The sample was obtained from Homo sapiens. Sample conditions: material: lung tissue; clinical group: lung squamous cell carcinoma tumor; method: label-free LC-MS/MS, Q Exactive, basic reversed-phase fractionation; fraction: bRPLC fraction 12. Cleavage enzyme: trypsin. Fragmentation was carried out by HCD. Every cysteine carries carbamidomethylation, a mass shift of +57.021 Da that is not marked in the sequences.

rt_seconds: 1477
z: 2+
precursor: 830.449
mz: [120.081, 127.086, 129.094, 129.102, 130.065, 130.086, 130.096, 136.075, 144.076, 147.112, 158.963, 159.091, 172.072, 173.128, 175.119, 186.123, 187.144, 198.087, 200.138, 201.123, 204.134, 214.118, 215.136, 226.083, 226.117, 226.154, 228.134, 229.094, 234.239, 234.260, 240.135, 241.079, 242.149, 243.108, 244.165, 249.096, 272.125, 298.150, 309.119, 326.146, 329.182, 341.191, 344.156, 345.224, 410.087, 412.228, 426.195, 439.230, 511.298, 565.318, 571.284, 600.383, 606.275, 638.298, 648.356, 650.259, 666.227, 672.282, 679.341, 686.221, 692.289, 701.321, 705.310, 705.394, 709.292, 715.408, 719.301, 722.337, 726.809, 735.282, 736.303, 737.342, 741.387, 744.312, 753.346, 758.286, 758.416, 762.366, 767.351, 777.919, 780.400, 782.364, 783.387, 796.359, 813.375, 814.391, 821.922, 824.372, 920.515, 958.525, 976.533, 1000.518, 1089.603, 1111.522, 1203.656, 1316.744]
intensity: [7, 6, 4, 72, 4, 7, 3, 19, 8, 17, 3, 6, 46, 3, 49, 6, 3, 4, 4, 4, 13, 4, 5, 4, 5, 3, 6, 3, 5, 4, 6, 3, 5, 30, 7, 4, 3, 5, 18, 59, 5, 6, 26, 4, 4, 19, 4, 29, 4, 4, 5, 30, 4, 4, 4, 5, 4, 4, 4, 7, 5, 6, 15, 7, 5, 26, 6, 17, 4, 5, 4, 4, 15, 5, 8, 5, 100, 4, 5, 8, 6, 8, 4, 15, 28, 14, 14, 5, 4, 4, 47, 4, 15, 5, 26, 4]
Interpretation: [Carbamyl]-QATINIGTIGHVAHGK (confidence 0.99)
Mods: carbamylation on the N-terminus
Formula: C71H118N24O22
Share of listed intensity explained: 43%
Peak labels: y1 at 147.11, y2 at 204.13, y3 at 341.19, y4 at 412.23, y5 at 511.30, y6 at 648.36, y10 at 976.53, y11 at 1089.60, y12 at 1203.66, y13 at 1316.74, b1 at 172.07, b2 at 243.11, b3 at 344.16, b5 at 571.28, b7 at 741.39, y1-H2O at 129.10, y1-NH3 at 130.09, y2-H2O at 186.12, y10-H2O at 958.53, b2-NH3 at 226.08, b3-H2O at 326.15, b4-H2O at 439.23, a1 at 144.08, internal TIN at 329.18